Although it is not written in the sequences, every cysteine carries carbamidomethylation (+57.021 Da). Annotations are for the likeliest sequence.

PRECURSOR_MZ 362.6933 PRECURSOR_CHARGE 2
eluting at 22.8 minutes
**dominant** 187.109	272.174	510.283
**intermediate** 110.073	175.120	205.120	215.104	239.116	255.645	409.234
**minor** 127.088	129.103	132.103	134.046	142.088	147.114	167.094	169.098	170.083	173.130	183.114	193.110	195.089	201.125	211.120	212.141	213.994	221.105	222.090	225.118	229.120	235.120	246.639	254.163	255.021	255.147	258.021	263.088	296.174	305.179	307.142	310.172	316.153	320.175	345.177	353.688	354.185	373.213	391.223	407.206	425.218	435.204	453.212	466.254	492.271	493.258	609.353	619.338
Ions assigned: 175.120 = y1 +R, 272.174 = y2 +P, 409.234 = y3 +H, 510.283 = y4 +T, 255.645 = y4(2+), 609.353 = y5 +V, 305.179 = y5(2+), 215.104 = b2 +DV, 316.153 = b3 +T, 453.212 = b4 +H, 254.163 = y2-H2O, 255.147 = y2-NH3, 391.223 = y3-H2O, 492.271 = y4-H2O, 493.258 = y4-NH3, 246.639 = y4-H2O(2+), 296.174 = y5-H2O(2+), 435.204 = b4-H2O, 187.109 = a2, 425.218 = a4, 353.688 = precursor-H2O(2+), 173.130 = internal-VT-CO, 183.114 = internal-VT-H2O, 201.125 = internal-VT, 211.120 = internal-TH-CO, 221.105 = internal-TH-H2O, 235.120 = internal-HP, 239.116 = internal-TH, 110.073 = immonium H
Peptide call: DVTHPR (prob. 98%)
PTMs: none | Explained intensity: 84% | From protein: T-complex protein 1 subunit gamma (CCT3, P49368) | Measured neutral mass: 723.372 Da | Stretches of unproven order: none

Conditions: The sample under study is from Homo sapiens. The enzyme used for digestion was trypsin. Fragmentation was carried out by HCD.